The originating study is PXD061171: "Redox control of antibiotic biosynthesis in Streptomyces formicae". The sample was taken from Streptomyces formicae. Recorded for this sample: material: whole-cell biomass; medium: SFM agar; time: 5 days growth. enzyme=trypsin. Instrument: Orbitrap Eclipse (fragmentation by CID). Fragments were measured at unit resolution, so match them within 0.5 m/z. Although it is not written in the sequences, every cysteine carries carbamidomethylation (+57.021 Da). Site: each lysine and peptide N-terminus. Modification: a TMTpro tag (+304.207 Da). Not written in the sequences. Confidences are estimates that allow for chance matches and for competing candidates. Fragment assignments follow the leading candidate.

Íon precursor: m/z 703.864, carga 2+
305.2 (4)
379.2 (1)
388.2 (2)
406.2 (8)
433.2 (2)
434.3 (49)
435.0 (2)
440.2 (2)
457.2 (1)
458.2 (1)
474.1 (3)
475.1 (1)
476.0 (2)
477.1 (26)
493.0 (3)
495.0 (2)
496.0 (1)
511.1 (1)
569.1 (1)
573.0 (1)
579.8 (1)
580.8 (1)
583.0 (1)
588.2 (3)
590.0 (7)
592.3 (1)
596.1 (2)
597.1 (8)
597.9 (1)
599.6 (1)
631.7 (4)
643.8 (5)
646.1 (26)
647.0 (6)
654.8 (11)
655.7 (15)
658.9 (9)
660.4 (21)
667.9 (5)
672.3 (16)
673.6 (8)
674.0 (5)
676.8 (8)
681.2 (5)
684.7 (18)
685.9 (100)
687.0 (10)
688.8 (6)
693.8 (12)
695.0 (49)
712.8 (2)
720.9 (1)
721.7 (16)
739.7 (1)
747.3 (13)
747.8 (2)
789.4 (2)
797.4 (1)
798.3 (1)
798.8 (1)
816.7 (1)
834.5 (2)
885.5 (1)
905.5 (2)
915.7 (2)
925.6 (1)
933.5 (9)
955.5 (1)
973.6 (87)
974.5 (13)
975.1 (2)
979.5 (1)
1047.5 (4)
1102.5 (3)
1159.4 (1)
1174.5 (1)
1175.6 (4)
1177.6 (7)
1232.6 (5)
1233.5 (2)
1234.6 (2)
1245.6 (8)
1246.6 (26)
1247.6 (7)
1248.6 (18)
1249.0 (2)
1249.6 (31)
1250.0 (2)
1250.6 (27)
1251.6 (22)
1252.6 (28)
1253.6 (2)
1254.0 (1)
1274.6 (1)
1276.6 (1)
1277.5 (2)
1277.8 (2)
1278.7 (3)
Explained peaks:
m/z 973.6: y9
m/z 695.0: precursor-H2O 2+
m/z 434.3: b1
m/z 660.4: y6
m/z 974.5: y9 M+1
m/z 747.3: b4
m/z 933.5: b6
m/z 406.2: a1
m/z 1232.6: b9
m/z 1175.6: b8
m/z 1047.5: b7
m/z 834.5: b5
m/z 1233.5: b9 M+1
Leading candidate: EPSESVNQGR
Chance of being right: 99%
Competing matches: nothing close
Modified residues: only the fixed ones; Matched intensity: 31%; Protein: Putative membrane protein (KY5_2703c, A0A291Q7L9); Organism: Streptomyces formicae; Measured neutral mass: 1405.713 Da; Order not fixed by the main ion series: P2-E4